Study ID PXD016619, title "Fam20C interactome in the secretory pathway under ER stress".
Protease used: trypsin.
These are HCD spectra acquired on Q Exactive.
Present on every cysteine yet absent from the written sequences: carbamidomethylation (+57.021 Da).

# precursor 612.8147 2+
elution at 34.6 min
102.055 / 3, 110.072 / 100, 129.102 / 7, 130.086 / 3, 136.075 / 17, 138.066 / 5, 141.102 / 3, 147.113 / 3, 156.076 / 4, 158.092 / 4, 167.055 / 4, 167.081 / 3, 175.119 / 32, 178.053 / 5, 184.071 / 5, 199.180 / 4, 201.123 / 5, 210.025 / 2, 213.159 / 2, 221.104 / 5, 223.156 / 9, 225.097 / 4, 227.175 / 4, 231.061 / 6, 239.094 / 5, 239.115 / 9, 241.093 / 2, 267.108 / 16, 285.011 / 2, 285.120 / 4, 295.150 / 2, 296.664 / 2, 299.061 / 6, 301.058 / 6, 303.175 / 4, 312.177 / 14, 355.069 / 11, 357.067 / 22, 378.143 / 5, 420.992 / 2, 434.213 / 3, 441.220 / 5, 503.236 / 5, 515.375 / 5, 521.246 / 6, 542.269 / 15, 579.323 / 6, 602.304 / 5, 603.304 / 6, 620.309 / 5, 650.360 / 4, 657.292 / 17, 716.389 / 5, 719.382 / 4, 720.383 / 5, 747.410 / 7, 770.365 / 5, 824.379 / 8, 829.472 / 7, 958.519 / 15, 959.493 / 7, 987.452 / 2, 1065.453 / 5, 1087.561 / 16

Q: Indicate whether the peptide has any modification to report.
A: No, none.

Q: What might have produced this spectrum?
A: HEELEELVAR (almost certain)

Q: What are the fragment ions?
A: {"y1": 175.12, "y6": 716.39, "y7": 829.47, "y8": 958.52, "y9": 1087.56, "b2": 267.11, "y1-NH3": 158.09, "b3-H2O": 378.14, "a2": 239.12, "int. LV": 213.16, "imm. E": 102.06, "imm. H": 110.07}

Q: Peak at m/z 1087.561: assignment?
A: m/z: 1087.561 | Ion: y9 | Description: the last 9 residues (EELEELVAR), charge 1+